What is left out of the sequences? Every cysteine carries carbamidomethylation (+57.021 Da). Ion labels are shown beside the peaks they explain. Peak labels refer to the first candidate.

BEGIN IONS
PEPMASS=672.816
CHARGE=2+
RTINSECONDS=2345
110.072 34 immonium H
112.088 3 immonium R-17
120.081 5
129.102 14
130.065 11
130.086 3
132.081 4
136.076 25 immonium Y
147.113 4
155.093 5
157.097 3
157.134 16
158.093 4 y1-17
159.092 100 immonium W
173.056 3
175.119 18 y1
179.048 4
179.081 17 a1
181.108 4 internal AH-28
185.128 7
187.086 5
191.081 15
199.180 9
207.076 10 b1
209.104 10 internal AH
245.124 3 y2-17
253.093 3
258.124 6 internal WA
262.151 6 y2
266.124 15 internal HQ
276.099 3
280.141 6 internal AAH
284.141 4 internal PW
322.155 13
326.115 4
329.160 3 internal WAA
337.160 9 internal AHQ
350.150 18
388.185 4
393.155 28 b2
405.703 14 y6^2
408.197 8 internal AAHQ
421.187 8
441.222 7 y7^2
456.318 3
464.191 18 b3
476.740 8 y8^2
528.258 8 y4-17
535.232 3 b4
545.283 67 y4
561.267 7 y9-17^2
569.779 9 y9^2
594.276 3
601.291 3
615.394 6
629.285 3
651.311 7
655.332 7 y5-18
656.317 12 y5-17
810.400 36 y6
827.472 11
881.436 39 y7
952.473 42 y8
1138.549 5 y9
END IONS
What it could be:
1. [+43.0058]-YWAAHQPWSR - 99%
Matched intensity: 75%
Bonds covered: 7 of 9
Protein: Bone marrow proteoglycan (PRG2, P13727)
Protein positions: 184-193

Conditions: This sample is of Homo sapiens origin. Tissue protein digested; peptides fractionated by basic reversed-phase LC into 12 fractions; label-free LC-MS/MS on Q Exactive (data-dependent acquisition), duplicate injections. The sample: material: lung tissue; clinical group: lung squamous cell carcinoma tumor; method: label-free LC-MS/MS, Q Exactive, basic reversed-phase fractionation; fraction: bRPLC fraction 03. The fragmentation method was HCD.